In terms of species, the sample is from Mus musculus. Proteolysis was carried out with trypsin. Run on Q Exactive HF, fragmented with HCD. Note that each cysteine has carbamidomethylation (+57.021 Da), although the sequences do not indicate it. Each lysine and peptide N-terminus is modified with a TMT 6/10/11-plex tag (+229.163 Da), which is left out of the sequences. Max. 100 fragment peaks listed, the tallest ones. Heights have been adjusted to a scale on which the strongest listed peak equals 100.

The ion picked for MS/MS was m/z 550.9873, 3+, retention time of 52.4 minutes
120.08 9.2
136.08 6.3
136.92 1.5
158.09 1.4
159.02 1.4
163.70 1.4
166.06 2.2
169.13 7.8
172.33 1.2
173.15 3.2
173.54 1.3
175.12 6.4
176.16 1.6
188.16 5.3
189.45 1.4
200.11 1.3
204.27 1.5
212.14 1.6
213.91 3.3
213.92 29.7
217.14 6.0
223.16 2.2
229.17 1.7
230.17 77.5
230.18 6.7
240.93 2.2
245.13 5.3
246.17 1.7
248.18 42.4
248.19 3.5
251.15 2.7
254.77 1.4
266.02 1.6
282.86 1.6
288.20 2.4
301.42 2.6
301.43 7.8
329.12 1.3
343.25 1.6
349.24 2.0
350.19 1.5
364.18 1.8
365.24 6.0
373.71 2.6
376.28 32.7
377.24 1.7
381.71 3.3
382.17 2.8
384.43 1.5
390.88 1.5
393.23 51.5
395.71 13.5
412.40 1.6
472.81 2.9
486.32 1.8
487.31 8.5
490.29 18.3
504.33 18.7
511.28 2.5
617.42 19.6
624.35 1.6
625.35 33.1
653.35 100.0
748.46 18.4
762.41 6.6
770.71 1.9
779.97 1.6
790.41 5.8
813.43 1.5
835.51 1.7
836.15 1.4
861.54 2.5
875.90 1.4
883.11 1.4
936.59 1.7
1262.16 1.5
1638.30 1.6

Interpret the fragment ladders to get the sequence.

The precursor's neutral mass is 1649.940 Da, given m/z 550.9873 and charge 3+.

y series | from C-terminus | start H2O + H+ (19.018):
y1 376.28: +357.26 = K(+229.16)
y2 504.33: +128.05 = Q
y3 617.42: +113.09 = L/I
y4 748.46: +131.04 = M
y5 861.54: +113.08 = L/I
MH+ - last y ion: 789.41 = residues not identified by this step

Start at 1.007 (a proton) and follow the b series from the N-terminus:
b1 393.23: +392.22 = Y with the terminal +229.16
b2 490.29: +97.06 = P
b3 653.35: +163.06 = Y
b4 790.41: +137.06 = H

The assignment is YPYHLMLQK, and calculation gives its mass as 1649.937 Da. The steps do not tell L from I, so the letters chosen there are not shown by the ladders.

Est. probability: 0.99
Annotation: b3 = 653.35, tag ion = 230.17, b1 = 393.23, a3 = 625.35, y1 = 376.28, y3 = 617.42, y2 = 504.33, y4 = 748.46, b2 = 490.29, b4 2+ = 395.71, y2-NH3 = 487.31, a4 = 762.41, imm(Y) = 136.08, a1 = 365.24, int LM-CO = 217.14, b4 = 790.41, int LM = 245.13, int HL = 251.15, y5 = 861.54, int HL-CO = 223.16, y2-H2O = 486.32